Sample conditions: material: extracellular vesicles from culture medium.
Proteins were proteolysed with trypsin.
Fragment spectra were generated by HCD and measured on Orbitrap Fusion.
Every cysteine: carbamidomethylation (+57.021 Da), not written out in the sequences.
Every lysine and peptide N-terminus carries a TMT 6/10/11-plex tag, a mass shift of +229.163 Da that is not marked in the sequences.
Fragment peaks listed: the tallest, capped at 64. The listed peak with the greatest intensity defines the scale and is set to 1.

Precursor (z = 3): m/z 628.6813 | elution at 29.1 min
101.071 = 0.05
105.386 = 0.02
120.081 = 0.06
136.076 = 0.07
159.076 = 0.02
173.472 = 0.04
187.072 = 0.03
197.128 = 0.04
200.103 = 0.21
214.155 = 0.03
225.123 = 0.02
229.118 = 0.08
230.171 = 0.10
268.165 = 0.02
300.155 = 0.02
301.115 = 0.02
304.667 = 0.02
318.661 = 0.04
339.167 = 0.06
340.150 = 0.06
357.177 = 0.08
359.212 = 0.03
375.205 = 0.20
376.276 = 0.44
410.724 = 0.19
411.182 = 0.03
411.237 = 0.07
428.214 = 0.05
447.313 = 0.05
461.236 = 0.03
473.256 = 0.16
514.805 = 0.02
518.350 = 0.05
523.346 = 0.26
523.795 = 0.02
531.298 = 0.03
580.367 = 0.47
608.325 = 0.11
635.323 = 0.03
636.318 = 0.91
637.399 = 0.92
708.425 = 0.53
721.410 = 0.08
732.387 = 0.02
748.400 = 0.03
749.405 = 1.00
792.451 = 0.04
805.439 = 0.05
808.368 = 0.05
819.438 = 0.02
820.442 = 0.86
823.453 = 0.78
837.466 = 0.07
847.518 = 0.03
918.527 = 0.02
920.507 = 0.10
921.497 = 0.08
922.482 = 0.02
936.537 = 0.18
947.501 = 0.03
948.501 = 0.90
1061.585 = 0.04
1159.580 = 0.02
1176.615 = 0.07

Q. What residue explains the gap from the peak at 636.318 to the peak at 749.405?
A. The residue matching the gap of 113.087 is leucine or isoleucine (L/I), residue mass 113.084.

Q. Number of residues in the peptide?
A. 13 residues long.

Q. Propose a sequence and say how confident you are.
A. ENYLAQIDAGGFK (confidence 0.99)

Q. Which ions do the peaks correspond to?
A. 749.405 [b4] | 636.318 [b3] | 948.501 [b6] | 820.442 [b5] | 823.453 [y6] | 708.425 [y5] | 580.367 [y3] | 376.276 [y1] | 523.346 [y2] | 200.103 [internal AQ] | 936.537 [y7] | 473.256 [b2] | 608.325 [a3] | 230.171 [cleaved tag] | 920.507 [a6] | 229.118 [internal ID] | 357.177 [internal QID] | 721.410 [a4] | 136.076 [imm Y] | 1176.615 [b8] | 120.081 [imm F] | 428.214 [internal AQID] | 805.439 [y6-H2O] | 101.071 [imm Q] | 1061.585 [b7] | 792.451 [a5] | 359.212 [b1] | 187.072 [internal DA] | 159.076 [internal DA-CO] | 918.527 [y7-H2O] | 300.155 [internal IDA] | 1159.580 [b8-NH3] | 301.115 [internal DAGG] | 523.795 [y8-H2O++]

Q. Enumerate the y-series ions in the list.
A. y1, y2, y3, y5, y6 and y7.

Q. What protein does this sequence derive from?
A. Uncharacterized protein (CHLRE_06g260950v5, A0A2K3DMQ6), residues 81 to 93.